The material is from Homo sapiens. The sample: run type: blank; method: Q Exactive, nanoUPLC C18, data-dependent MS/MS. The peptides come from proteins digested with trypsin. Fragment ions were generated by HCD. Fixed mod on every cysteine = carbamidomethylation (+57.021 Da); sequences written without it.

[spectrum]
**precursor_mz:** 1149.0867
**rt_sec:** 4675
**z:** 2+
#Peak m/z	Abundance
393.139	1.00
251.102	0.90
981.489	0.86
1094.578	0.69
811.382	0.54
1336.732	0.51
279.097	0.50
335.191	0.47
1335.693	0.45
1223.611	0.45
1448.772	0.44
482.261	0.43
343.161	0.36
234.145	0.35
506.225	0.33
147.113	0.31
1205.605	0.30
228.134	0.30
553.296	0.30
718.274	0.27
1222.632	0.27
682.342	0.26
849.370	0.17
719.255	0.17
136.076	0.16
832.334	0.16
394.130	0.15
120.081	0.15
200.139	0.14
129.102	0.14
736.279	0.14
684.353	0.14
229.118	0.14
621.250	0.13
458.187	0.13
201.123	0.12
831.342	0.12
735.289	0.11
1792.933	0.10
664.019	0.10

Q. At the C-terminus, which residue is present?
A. That is lysine (K).

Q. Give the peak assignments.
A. [(147.113, "y1"), (234.145, "y2"), (335.191, "y3"), (482.261, "y4"), (553.296, "y5"), (682.342, "y6"), (811.382, "y7"), (981.489, "y9"), (1094.578, "y10"), (1222.632, "y11"), (279.097, "b2"), (393.139, "b3"), (506.225, "b4"), (621.250, "b5"), (736.279, "b6"), (849.370, "b7"), (129.102, "y1-H2O"), (1205.605, "y11-NH3"), (718.274, "b6-H2O"), (719.255, "b6-NH3"), (831.342, "b7-H2O"), (832.334, "b7-NH3"), (251.102, "a2"), (200.139, "internal NL-CO"), (201.123, "internal LN[Deamidated]-CO"), (228.134, "internal NL"), (229.118, "internal LN[Deamidated]"), (343.161, "internal NLN[Deamidated]"), (458.187, "internal NLN[Deamidated]D"), (120.081, "F immonium"), (136.076, "Y immonium")]

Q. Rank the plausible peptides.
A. DYNLN[Deamidated]DILLQLGIEEAFTSK
Est. probability: 98%
Also possible: none found

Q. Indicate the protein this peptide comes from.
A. Alpha-1-antichymotrypsin (SERPINA3, P01011), residues 321 to 340.